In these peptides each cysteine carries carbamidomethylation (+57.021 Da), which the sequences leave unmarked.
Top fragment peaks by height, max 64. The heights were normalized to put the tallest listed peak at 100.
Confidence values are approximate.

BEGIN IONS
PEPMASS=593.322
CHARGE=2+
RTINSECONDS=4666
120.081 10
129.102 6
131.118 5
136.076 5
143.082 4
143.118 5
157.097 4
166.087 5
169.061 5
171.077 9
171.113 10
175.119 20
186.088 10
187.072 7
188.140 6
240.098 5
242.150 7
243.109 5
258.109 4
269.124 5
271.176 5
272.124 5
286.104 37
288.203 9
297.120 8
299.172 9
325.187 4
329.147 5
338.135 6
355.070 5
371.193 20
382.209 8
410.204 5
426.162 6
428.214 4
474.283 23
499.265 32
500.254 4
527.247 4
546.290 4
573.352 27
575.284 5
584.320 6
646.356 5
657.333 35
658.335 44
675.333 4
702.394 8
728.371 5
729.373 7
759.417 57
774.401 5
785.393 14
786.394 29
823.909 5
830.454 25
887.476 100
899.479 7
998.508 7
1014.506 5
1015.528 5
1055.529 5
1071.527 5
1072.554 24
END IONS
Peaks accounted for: y1 = 175.12; y2 = 288.20; y3 = 474.28; y4 = 573.35; y5 = 702.39; y6 = 759.42; y7 = 830.45; y8 = 887.48; y9 = 1015.53; y10 = 1072.55; b2 = 171.11; b3 = 299.17; y9-NH3 = 998.51; y9-H2O^2 = 499.27; y10-NH3 = 1055.53; b5-NH3 = 410.20; a2 = 143.12; a3 = 271.18; precursor-H2O^2 = 584.32; internal-GE-H2O = 169.06; internal-GQ = 186.09; internal-GE = 187.07; internal-AGE-H2O = 240.10; internal-GQG = 243.11; internal-AGE = 258.11
Peptide: LGQGAGEVWLR (secure)
Modifications: none
Matched intensity: 53%
Bond coverage: 10 of 10
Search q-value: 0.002
From protein: Fibroblast growth factor-binding protein 2 (FGFBP2, Q9BYJ0)
Taxon: Homo sapiens

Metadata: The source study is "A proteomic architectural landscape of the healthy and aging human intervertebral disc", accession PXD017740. Sample source (organism): Homo sapiens. Experimental condition: material: intervertebral disc; extract: 4M guanidine hydrochloride extract, tryptic peptides; fraction: high pH reversed-phase fraction 2. Digest: trypsin. Instrument: Orbitrap Fusion Lumos; fragmentation: HCD.